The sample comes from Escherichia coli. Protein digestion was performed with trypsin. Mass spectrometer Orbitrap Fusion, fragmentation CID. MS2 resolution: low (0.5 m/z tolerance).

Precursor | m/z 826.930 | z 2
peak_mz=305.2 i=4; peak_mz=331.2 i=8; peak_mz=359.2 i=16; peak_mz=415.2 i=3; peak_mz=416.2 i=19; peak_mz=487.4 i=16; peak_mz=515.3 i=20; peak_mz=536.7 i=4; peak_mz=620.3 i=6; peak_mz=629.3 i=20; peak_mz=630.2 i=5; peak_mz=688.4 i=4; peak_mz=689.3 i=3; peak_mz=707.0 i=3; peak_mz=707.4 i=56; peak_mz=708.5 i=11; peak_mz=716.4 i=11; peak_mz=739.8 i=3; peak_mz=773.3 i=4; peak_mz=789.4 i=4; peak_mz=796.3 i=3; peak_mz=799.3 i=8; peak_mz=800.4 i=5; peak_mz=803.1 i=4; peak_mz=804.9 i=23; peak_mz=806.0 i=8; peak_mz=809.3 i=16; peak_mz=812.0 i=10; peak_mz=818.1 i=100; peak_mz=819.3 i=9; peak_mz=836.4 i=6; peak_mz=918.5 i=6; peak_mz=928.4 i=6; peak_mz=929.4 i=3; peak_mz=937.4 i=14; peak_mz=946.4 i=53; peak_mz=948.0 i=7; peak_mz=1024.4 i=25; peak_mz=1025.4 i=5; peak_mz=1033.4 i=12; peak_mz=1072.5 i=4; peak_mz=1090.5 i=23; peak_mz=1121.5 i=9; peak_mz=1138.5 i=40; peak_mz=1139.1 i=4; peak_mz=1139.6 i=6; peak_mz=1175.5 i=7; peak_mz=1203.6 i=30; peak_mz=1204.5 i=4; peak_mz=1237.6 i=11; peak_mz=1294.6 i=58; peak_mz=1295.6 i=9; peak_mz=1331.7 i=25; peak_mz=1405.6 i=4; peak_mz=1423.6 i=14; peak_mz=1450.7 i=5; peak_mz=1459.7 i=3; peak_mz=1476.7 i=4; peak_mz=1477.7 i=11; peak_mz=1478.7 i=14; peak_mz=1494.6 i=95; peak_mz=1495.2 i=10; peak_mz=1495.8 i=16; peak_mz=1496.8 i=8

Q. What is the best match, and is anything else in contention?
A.
- [TMT6plex]-EGVNSTESGLQFR, confident

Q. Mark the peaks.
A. 620.3 [y5] | 707.4 [y6] | 836.4 [y7] | 937.4 [y8] | 1024.4 [y9] | 1138.5 [y10] | 1237.6 [y11] | 1294.6 [y12] | 359.2 [b1] | 416.2 [b2] | 515.3 [b3] | 629.3 [b4] | 716.4 [b5] | 946.4 [b7] | 1033.4 [b8] | 1090.5 [b9] | 1203.6 [b10] | 1331.7 [b11] | 1478.7 [b12] | 305.2 [y2-17] | 1121.5 [y10-17] | 799.3 [b6-18] | 928.4 [b7-18] | 1072.5 [b9-18] | 331.2 [a1] | 487.4 [a3] | 688.4 [a5] | 789.4 [a6] | 918.5 [a7] | 1175.5 [a10] | 1450.7 [a12] | 818.1 [p-18(2+)] | 630.2 [b4 13C] | 708.5 [y6 13C] | 1025.4 [y9 13C] | 1204.5 [b10 13C] | 1295.6 [y12 13C]

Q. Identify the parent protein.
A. FKBP-type 22 kDa peptidyl-prolyl cis-trans isomerase (fklB, P0A9L3), residues 95 to 107.

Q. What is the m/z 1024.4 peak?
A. The ion y9 accounts for m/z 1024.4: the last 9 residues (STESGLQFR), charge 1+.

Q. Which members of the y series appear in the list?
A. y5, y6, y7, y8, y9, y10, y11 and y12.

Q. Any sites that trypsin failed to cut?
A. None were missed.